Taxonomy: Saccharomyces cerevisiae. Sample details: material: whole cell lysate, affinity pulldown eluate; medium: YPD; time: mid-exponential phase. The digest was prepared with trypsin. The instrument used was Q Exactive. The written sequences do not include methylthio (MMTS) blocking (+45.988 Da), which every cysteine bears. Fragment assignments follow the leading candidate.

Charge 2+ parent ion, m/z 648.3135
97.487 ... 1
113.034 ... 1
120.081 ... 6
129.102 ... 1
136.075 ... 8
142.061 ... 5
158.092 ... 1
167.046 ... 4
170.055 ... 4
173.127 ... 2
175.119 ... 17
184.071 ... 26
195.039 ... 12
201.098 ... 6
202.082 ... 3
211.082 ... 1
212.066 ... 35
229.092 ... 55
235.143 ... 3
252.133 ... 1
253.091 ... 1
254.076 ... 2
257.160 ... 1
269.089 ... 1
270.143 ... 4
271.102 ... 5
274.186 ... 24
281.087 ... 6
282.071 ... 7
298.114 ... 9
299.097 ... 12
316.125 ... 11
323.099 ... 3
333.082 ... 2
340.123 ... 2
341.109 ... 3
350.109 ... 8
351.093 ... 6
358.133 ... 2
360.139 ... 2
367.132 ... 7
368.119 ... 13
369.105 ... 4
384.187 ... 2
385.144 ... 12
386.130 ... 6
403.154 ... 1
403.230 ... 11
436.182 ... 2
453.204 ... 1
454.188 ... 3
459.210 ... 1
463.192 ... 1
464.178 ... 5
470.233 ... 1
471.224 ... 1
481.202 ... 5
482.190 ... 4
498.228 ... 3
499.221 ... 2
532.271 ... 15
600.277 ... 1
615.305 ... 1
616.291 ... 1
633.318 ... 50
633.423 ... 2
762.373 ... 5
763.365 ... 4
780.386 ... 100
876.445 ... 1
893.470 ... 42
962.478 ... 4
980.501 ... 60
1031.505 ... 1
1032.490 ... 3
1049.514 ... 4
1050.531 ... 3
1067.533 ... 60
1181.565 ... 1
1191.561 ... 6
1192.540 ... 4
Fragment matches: 175.119 [y1], 274.186 [y2], 403.230 [y3], 532.271 [y4], 633.318 [y5], 780.386 [y6], 893.470 [y7], 980.501 [y8], 1067.533 [y9], 229.092 [b2], 316.125 [b3], 403.154 [b4], 158.092 [y1-NH3], 257.160 [y2-NH3], 615.305 [y5-H2O], 616.291 [y5-NH3], 762.373 [y6-H2O], 763.365 [y6-NH3], 876.445 [y7-NH3], 1049.514 [y9-H2O], 211.082 [b2-H2O], 212.066 [b2-NH3], 298.114 [b3-H2O], 299.097 [b3-NH3], 385.144 [b4-H2O], 386.130 [b4-NH3], 498.228 [b5-H2O], 201.098 [a2], 184.071 [int(NS-H2O)], 202.082 [int(NS)], 360.139 [int(TEE)], 459.210 [int(TEEV)], 120.081 [imm F]
Candidates, best first:
- NNSSLFTEEVR | 0.99
Mods: none | Elemental formula: C54H86N16O21 | Calculated monoisotopic mass: 1294.6153 Da | Error: -2.2 ppm | Matched intensity: 78% | Bonds covered: 9 of 10 | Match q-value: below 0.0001 | Protein: Protein LDB19 (LDB19, Q12502) | Taxon: Saccharomyces cerevisiae | Observed mass: 1294.612 Da